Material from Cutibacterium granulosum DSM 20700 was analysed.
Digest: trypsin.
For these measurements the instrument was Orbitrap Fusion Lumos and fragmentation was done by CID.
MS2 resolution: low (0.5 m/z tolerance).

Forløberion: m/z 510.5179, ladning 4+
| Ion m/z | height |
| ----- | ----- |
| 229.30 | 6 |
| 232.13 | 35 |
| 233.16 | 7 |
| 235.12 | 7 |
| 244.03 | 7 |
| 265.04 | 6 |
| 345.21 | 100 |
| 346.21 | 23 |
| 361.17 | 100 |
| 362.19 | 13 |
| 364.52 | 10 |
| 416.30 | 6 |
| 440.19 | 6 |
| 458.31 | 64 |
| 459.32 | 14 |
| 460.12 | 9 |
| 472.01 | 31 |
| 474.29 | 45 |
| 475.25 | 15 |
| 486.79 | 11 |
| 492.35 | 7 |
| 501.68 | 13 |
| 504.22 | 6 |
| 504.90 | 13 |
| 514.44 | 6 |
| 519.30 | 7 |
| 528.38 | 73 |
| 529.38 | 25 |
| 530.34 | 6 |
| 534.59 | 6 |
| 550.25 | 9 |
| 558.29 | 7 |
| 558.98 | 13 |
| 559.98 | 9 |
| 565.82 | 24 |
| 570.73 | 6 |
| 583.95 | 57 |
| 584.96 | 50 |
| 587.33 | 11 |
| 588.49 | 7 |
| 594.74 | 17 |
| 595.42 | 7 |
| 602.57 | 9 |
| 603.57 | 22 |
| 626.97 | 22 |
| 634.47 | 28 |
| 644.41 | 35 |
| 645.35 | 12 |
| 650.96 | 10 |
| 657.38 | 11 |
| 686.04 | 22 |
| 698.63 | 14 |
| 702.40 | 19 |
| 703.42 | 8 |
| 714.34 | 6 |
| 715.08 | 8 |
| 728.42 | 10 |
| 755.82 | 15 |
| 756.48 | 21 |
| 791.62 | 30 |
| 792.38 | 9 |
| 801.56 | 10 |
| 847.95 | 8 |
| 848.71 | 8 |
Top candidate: RGSGLEAAHMGVTQDALLGR (confidence 90%)
PTMs: none | Molecular formula: C84H143N29O28S | Cleavages seen: 8 of 19 | Protein match: Protein translocase subunit SecD (secD, U1FFS1) | Residues: 509-528 | Species: Cutibacterium granulosum | Measured neutral mass: 2038.042 Da | Residues whose order the peaks leave open: R1-G11, G19-R20
Assignments: y2 at 232.13; y3 at 345.21; y4 at 458.31; y4 isotope at 459.32; y9++ at 486.79; y5 at 529.38; y5 isotope at 530.34; b12++ at 583.95; b13++ at 634.47; y6 at 644.41; y6 isotope at 645.35; b14++ at 698.63; a8 at 714.34; b15++ at 755.82; b16++ at 791.62; b17++ at 847.95